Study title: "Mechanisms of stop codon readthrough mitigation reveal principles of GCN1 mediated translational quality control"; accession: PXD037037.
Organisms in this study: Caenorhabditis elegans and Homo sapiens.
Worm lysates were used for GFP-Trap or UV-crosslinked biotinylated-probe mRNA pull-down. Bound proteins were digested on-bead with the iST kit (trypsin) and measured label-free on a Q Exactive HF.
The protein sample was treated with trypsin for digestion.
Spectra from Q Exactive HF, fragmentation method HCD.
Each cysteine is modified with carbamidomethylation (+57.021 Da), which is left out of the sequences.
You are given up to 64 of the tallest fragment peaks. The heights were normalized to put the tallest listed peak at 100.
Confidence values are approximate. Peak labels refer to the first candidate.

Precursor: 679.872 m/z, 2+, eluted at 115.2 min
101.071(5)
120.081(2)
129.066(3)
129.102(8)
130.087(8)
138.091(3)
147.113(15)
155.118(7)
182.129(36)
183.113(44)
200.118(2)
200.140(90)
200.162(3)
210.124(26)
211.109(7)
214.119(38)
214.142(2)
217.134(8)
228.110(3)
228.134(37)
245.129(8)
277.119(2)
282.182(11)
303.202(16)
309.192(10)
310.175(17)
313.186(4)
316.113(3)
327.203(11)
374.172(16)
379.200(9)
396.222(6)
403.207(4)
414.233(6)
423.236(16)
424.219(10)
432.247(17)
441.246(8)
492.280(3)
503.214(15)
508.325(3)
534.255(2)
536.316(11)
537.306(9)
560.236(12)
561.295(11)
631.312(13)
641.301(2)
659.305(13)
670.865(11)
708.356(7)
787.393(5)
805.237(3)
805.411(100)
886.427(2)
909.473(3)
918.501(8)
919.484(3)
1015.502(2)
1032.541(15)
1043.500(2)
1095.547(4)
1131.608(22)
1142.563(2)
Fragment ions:
y1 +K 147.11
y3 +GV 303.20
y4 +E 432.25
y6 +FE 708.36
y7 +P 805.41
y7 2+ 403.21
y8 +I 918.50
y9 +N 1032.54
y10 +V 1131.61
b2 +QV 228.13
b3 +V 327.20
b4 +N 441.25
y1-H2O 129.10
y1-NH3 130.09
y4-H2O 414.23
y7-H2O 787.39
y9-NH3 1015.50
b2-H2O 210.12
b2-NH3 211.11
b3-H2O 309.19
b3-NH3 310.18
b4-H2O 423.24
b4-NH3 424.22
b5-H2O 536.32
b5-NH3 537.31
b10-H2O 1095.55
a1 101.07
a2 200.14
parent-H2O 2+ 670.87
int. VN 214.12
int. PF-CO 217.13
int. PF 245.13
int. FE 277.12
int. VVN 313.19
int. EEG 316.11
int. PFE 374.17
int. PFEE 503.21
int. PFEEG 560.24
int. PFEEGV 659.31
imm F 120.08
Interpretation: QVVNIPFEEGVK 99%
PTMs: none; Theoretical neutral mass: 1357.7242 Da; Share of listed intensity explained: 78%; Protein's organism: Caenorhabditis elegans; Neutral mass: 1357.729 Da; Order not fixed by the main ion series: Q1-V2, F7-E8, G10-V11